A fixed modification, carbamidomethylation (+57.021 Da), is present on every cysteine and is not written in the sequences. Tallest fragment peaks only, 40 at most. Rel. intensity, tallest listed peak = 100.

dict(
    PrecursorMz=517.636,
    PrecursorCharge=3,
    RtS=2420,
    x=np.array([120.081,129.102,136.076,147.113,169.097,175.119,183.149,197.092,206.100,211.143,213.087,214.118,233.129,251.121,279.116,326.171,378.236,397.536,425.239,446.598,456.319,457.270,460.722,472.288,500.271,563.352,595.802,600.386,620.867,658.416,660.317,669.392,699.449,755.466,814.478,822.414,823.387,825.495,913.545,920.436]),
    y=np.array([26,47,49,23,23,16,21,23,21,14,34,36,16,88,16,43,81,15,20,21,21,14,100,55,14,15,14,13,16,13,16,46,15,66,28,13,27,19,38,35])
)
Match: VNPDLVVDVKPSLR (99%)
PTMs: none | Formula: C69H119N19O21 | Bonds covered: 9 of 13 | From protein: Zinc finger RNA-binding protein (PSYICH_LOCUS7989, A0A9P0CW81) | Measured neutral mass: 1549.886 Da | Order not shown by the fragments: V1-N2, L5-V6, P11-L13
Peak identities:
| m/z | ion |
|---|---|
| 472.29 | y4 |
| 669.39 | y12^2+ |
| 326.17 | internal-PDL |
| 913.55 | y8 |
| 214.12 | b2 |
| 814.48 | y7 |
| 197.09 | b2-NH3 |
| 446.60 | y12^3+ |
| 425.24 | internal-PDLV |
| 175.12 | y1 |
| 620.87 | y11^2+ |
| 699.45 | y6 |
| 563.35 | y10^2+ |
| 600.39 | y5 |

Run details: Sample source (organism): Psylliodes chrysocephalus. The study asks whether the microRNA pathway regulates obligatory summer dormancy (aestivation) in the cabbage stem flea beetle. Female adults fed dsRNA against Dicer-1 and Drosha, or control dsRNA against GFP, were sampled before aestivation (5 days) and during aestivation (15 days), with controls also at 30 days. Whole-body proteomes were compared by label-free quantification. Conditions of this sample: material: whole body, adult females (pool of 4). Enzyme used for proteolysis: trypsin. Peptides were fragmented with HCD and the spectra were recorded on Q Exactive.